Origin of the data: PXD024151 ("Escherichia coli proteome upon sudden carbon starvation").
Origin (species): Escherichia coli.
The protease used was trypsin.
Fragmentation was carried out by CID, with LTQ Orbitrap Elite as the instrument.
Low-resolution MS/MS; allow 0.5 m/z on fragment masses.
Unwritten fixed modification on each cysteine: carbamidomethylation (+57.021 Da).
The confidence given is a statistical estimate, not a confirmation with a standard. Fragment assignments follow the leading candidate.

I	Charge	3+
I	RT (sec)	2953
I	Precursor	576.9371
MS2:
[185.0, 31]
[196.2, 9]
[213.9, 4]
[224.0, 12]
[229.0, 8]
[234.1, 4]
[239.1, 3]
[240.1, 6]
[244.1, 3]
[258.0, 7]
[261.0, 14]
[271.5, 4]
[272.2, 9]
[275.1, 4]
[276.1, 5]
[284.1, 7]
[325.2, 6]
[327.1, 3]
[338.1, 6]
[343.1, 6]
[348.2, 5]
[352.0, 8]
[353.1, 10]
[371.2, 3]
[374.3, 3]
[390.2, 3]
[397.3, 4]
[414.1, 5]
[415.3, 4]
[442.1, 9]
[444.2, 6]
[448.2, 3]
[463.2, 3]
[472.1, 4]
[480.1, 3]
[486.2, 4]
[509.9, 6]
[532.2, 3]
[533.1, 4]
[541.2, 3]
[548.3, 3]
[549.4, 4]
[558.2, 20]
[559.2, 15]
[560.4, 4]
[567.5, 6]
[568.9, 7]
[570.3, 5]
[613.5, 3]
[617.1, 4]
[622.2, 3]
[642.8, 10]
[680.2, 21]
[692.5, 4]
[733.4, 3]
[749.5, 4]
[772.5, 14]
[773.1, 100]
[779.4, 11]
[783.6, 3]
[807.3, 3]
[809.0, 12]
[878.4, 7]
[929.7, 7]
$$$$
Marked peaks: y2 +SK at 234.1, y3 +N at 348.2, y4 +D at 463.2, y9++ at 558.2, y13++ at 773.1, b2 +LA at 185.0, b3 +S at 272.2, b4 +V at 371.2, b5 +D at 486.2, b10++ at 560.4, y11++ or y6-NH3 at 680.2
ID: LASVDQFRDSM(+15.99)DNSK, 99%
Calculated monoisotopic mass: 1727.7785 Da
Mass error: +6.4 ppm
Source protein: Energy-dependent translational throttle protein EttA (ettA, P0A9W4)
Taxon: Escherichia coli
Neutral mass: 1727.789 Da
Order taken from the database: L1-A2, F7-S10, S14-K15